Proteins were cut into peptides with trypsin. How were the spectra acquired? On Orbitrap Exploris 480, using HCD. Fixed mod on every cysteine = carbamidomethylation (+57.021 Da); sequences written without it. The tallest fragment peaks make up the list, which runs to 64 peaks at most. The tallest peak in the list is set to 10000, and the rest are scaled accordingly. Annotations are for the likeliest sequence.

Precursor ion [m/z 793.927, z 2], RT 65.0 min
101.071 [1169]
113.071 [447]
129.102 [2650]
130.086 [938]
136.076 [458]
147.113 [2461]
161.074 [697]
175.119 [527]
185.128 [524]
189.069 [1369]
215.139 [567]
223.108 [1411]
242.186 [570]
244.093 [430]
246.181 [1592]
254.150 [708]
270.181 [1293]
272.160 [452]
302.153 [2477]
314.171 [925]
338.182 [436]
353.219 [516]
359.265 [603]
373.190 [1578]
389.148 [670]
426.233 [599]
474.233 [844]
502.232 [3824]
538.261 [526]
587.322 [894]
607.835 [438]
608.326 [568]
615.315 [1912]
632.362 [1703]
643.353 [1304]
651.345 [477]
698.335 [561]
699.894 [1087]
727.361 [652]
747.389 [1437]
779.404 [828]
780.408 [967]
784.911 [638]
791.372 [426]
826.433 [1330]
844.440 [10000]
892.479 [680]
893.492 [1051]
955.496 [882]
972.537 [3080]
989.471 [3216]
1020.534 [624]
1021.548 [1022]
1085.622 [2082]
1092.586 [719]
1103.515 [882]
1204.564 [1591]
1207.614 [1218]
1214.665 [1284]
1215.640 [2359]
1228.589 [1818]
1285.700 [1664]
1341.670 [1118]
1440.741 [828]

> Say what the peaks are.
129.102: y1-H2O | 130.086: y1-NH3 | 147.113: y1 | 161.074: a2 | 185.128: internal-IA | 189.069: b2 | 242.186: internal-IK | 246.181: y2 | 302.153: b3 | 314.171: internal-IAE | 359.265: y3 | 373.190: b4 | 502.232: b5 | 587.322: a6 | 607.835: y11++ | 615.315: b6 | 632.362: y6 | 643.353: y12++ | 699.894: y13++ | 747.389: y7 | 826.433: y8-H2O | 844.440: y8 | 955.496: b9 | 972.537: y9 | 1085.622: y10 | 1214.665: y11 | 1228.589: b12 | 1285.700: y12 | 1341.670: b13 | 1440.741: b14

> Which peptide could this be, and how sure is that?
GMIAEIKPN(deam)GTDIVK (very strong)